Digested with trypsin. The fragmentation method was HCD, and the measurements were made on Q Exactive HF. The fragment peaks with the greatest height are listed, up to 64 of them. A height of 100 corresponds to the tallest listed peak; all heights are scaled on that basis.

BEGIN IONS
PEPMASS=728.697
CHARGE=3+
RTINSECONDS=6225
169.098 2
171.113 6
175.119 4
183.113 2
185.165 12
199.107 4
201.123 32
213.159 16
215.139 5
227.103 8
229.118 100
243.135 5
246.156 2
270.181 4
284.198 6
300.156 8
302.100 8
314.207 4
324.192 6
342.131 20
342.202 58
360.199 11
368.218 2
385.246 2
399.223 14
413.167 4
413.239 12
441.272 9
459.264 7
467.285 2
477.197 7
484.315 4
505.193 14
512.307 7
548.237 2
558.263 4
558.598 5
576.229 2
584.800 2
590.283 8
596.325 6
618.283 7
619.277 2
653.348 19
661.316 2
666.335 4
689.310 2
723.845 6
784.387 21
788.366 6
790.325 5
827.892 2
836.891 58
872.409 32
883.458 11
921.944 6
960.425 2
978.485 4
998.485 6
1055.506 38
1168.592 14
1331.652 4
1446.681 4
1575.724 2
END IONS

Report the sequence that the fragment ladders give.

Precursor m/z 728.697, charge 3+, neutral mass 2183.069 Da.

Take water plus a proton (19.018) as the start and read the y series from the C-terminus:
y1 175.119: +156.101 = R
y2 246.156: +71.037 = A
y3 360.199: +114.043 = N
y4 459.264: +99.065 = V
y5 596.325: +137.061 = H
y6 653.348: +57.023 = G
y7 784.387: +131.039 = M
y8 883.458: +99.071 = V
y9 998.485: +115.027 = D
y10 1055.506: +57.021 = G
y11 1168.592: +113.086 = L/I
y12 1331.652: +163.060 = Y
y13 1446.681: +115.029 = D
y14 1575.724: +129.043 = E
MH+ minus the last y ion: 608.35 = a gap, not read here

The b series is read from the N-terminus and starts from a proton (1.007):
b2 229.118: +228.111 = a gap that fits D + L/I, or E + V, or M + P (order open)
b3 342.202: +113.084 = L/I
b4 441.272: +99.070 = V
b5 512.307: +71.035 = A

The complement of y 1575.724 lies 97.05 from b 512.307: P

From these steps alone: (228.111 Da)LVAPEDYLGDVMGHVNAR. Any L could be I.

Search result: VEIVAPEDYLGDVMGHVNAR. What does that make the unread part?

228.111 = VE (calculated 228.111)
Total: 2183.068 Da calculated, 2183.069 Da from the precursor.

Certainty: 0.99
Peak identities:
ion	m/z
int. AP	169.098
int. VA	171.113
y1	175.119
int. IV-CO	185.165
int. PE-CO	199.107
a2	201.123
int. IV	213.159
int. EI-CO	215.139
int. PE	227.103
b2	229.118
int. EI	243.135
y2	246.156
int. IVA	284.198
a3	314.207
b3-H2O	324.192
int. PED	342.131
b3	342.202
y3	360.199
int. APED	413.167
int. EIVA	413.239
b4	441.272
y4	459.264
a5	484.315
int. PEDY	505.193
b5	512.307
y11(2+)	584.800
y5	596.325
y6	653.348
y12(2+)	666.335
y13(2+)	723.845
y7	784.387
y14(2+)	788.366
y15-H2O(2+)	827.892
y15(2+)	836.891
y16(2+)	872.409
y8	883.458
y17(2+)	921.944
y18(2+)	978.485
y9	998.485
y10	1055.506
y11	1168.592
y12	1331.652
y13	1446.681
y14	1575.724